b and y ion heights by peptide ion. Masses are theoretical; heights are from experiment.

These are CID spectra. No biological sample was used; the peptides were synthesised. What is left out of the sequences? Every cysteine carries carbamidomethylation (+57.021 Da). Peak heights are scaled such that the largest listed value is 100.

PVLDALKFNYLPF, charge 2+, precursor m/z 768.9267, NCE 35
263.139 91 y2+
310.213 4 b3+
376.223 13 y3+
425.239 16 b4+
496.277 11 b5+
521.292 1 y8++
539.286 2 y4+
609.361 32 b6+
637.861 5 b11++
686.387 6 b12++
737.456 4 b7+
800.398 4 y6+
884.524 8 b8+
928.493 19 y7+
998.567 9 b9+
1041.577 9 y8+
1112.614 6 y9+
1161.630 31 b10+
1227.641 7 y10+
1274.714 100 b11+
1340.725 11 y11+

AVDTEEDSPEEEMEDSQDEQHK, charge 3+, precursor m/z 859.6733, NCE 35
284.172 2 y2+
286.140 3 b3+
328.654 4 y5++
387.187 6 b4+
412.230 3 y3+
436.199 3 y7++
493.712 2 y8++
516.230 9 b5+
541.273 4 y4+
558.234 3 y9++
623.754 5 y10++
645.273 17 b6+
656.300 4 y5+
688.275 5 y11++
752.796 13 y12++
760.300 13 b7+
784.358 8 y6+
817.318 5 y13++
847.332 20 b8+
865.844 8 y14++
871.390 4 y7+
909.360 49 y15++
944.384 1 b9+
966.874 57 y16++
986.417 3 y8+
1031.395 100 y17++
1073.427 1 b10+
1095.916 46 y18++
1115.460 3 y9+
1146.440 40 y19++
1203.953 94 y20++
1215.953 2 b21++
1246.500 1 y10+

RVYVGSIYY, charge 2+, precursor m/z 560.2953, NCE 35
182.081 15 y1+
345.145 55 y2+
388.227 8 b7++
419.240 6 b3+
458.229 3 y3+
469.758 59 b8++
518.309 8 b4+
545.261 1 y4+
575.330 2 b5+
602.282 5 y5+
662.362 7 b6+
701.350 6 y6+
775.446 100 b7+
938.509 57 b8+

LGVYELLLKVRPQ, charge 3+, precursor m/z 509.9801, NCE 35
171.113 3 b2+
270.181 4 b3+
370.742 1 y6++
400.230 1 y3+
427.285 1 y7++
483.827 4 y8++
499.299 2 y4+
548.348 9 y9++
627.394 1 y5+
629.880 59 y10++
679.414 77 y11++
707.924 100 y12++

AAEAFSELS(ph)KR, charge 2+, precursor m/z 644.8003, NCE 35
272.124 57 b3+
303.214 93 y2+
343.161 69 b4+
356.673 19 y5++
400.189 12 y6++
470.212 50 y3+
473.723 27 y7++
490.230 58 b5+
509.242 97 y8++
557.744 15 b10++
573.763 37 y9++
577.262 44 b6+
583.296 38 y4+
609.282 78 y10++
706.304 24 b7+
712.339 18 y5+
799.371 100 y6+
819.388 24 b8+
946.439 53 y7+
986.387 7 b9+
1017.477 28 y8+
1114.482 12 b10+
1146.519 2 y9+

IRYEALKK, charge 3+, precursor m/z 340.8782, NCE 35
135.600 18 b2++
147.113 17 y1+
194.650 13 y3++
217.132 4 b3++
230.168 100 y4++
270.192 37 b2+
275.208 27 y2+
281.653 33 b4++
294.689 13 y5++
317.171 18 b5++
373.713 1 b6++
376.221 18 y6++
388.292 62 y3+
433.256 14 b3+
437.761 6 b7++
454.272 47 y7++
459.329 56 y4+
562.298 63 b4+
588.372 3 y5+
633.336 22 b5+
746.420 6 b6+

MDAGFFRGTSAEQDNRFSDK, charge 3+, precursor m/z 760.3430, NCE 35
247.075 7 b2+
318.112 3 b3+
349.172 3 y3+
383.696 24 y6++
496.240 10 y4+
505.239 10 y8++
605.278 3 y10++
648.794 3 y11++
699.318 7 y12++
727.829 17 y13++
766.384 7 y6+
805.880 3 y14++
825.371 7 b7+
879.414 14 y15++
881.411 14 y7+
882.393 3 b8+
892.394 7 b16++
952.948 21 y16++
965.929 7 b17++
981.459 24 y17++
983.440 3 b9+
1009.470 24 y8+
1016.977 38 y18++
1066.958 100 b19++
1070.472 3 b10+
1074.491 31 y19++
1141.510 3 b11+
1270.552 14 b12+
1513.638 10 b14+

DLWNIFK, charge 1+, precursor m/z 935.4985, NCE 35
294.181 6 y2+
407.265 15 y3+
415.198 43 b3+
521.308 31 y4+
529.241 78 b4+
642.325 100 b5+
707.388 38 y5+
789.393 20 b6+
820.472 46 y6+

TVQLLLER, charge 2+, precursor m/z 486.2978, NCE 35
175.119 19 y1+
201.123 32 b2+
304.162 22 y2+
322.211 4 y5++
329.182 25 b3+
386.240 78 y6++
417.246 41 y3+
435.774 5 y7++
442.266 30 b4+
530.330 28 y4+
555.350 22 b5+
643.414 45 y5+
668.434 17 b6+
771.472 100 y6+
797.477 8 b7+

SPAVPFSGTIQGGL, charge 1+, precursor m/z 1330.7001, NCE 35
599.319 1 b6+
686.351 2 b7+
732.389 5 y8+
844.420 2 b9+
957.504 11 b10+
976.510 100 y10+
1075.578 11 y11+
1085.563 13 b11+
1142.584 5 b12+
1146.615 3 y12+
1199.605 5 b13+
1243.668 1 y13+

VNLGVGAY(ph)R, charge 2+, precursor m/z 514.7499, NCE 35
214.119 21 b2+
327.203 13 b3+
384.224 13 b4+
408.194 12 y7++
418.149 7 y2+
465.216 9 y8++
483.293 37 b5+
489.186 8 y3+
540.314 3 b6+
546.207 100 y4+
611.351 2 b7+
645.276 15 y5+
702.297 48 y6+
815.381 32 y7+
854.381 1 b8+
929.424 2 y8+

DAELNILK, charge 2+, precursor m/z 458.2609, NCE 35
147.113 12 y1+
187.071 42 b2+
244.166 2 y4++
260.197 14 y2+
316.114 33 b3+
365.229 7 y6++
373.281 8 y3+
400.747 9 y7++
429.198 15 b4+
487.324 30 y4+
543.241 5 b5+
600.408 80 y5+
656.325 11 b6+
729.451 100 y6+
769.409 22 b7+

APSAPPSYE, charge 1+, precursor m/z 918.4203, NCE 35
495.209 4 y4+
592.261 100 y5+
608.304 2 b7+
663.298 8 y6+
750.330 1 y7+
771.367 16 b8+
847.383 3 y8+

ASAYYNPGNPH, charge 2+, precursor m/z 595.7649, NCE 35
230.114 3 b3+
253.130 13 y2+
367.172 11 y3+
393.177 12 b4+
399.680 2 y7++
424.194 5 y4+
481.212 11 y8++
516.730 20 y9++
521.247 100 y5+
556.240 27 b5+
560.246 6 y10++
635.290 66 y6+
670.283 32 b6+
767.336 2 b7+
798.353 70 y7+
824.357 13 b8+
938.400 17 b9+
961.416 18 y8+
1032.453 5 y9+